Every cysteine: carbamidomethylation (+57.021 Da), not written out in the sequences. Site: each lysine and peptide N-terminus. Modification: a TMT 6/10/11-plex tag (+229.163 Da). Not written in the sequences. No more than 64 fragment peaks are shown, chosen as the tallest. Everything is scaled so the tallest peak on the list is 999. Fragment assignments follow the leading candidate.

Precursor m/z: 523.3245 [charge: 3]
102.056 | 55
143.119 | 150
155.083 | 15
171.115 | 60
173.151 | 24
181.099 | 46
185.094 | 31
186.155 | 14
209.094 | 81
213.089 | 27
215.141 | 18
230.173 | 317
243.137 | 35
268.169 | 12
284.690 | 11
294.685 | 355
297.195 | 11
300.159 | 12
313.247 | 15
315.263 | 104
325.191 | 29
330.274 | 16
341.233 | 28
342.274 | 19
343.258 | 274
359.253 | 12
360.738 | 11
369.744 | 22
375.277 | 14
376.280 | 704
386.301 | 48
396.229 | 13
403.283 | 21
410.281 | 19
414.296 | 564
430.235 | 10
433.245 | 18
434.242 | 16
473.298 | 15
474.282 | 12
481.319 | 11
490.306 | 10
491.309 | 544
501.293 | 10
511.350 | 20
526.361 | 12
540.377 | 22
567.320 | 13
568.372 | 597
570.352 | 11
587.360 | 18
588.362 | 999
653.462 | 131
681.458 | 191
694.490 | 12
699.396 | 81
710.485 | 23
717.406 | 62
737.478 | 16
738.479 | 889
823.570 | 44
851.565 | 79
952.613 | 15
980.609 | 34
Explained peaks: [(376.280, "y1"), (491.309, "y2"), (588.362, "y3"), (294.685, "y3²⁺"), (717.406, "y4"), (343.258, "b1"), (414.296, "b2"), (511.350, "b3"), (568.372, "b4"), (681.458, "b5"), (738.479, "b6"), (851.565, "b7"), (980.609, "b8"), (359.253, "y1-NH3"), (473.298, "y2-H2O"), (474.282, "y2-NH3"), (570.352, "y3-H2O"), (699.396, "y4-H2O"), (315.263, "a1"), (386.301, "a2"), (540.377, "a4"), (653.462, "a5"), (710.485, "a6"), (823.570, "a7"), (952.613, "a8"), (143.119, "int GL-CO"), (155.083, "int PG"), (171.115, "int GL"), (185.094, "int PD-CO"), (213.089, "int PD"), (215.141, "int LE-CO"), (243.137, "int LE"), (268.169, "int PGL"), (300.159, "int GLE"), (325.191, "int PGLG"), (567.320, "int PGLGLE"), (102.056, "imm(E)"), (230.173, "tag ion")]
Peptide candidates:
1. IAPGLGLEPDK, 99%
Formula: C66[13C]8H124N14[15N]2O20; Calculated monoisotopic mass: 1566.9387 Da; Mass error: +8.3 ppm; Matched intensity: 93%; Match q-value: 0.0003; From protein: Aldehyde oxidase and xanthine dehydrogenase molybdopterin binding (Dhaf_3146, B8G1B6); Organism: Desulfitobacterium hafniense; Neutral mass: 1566.952 Da; Peptide ends: one end was not made by the enzyme

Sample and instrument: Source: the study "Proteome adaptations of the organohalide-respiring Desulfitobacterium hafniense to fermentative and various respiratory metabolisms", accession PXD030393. Organism of origin: Desulfitobacterium hafniense DCB-2. Conditions of this sample: strain: DCB-2; material: cells; extract: OFF-Gel peptide fraction; fraction: 02. Digested with trypsin. The fragmentation method was HCD, and the measurements were made on Orbitrap Fusion Lumos.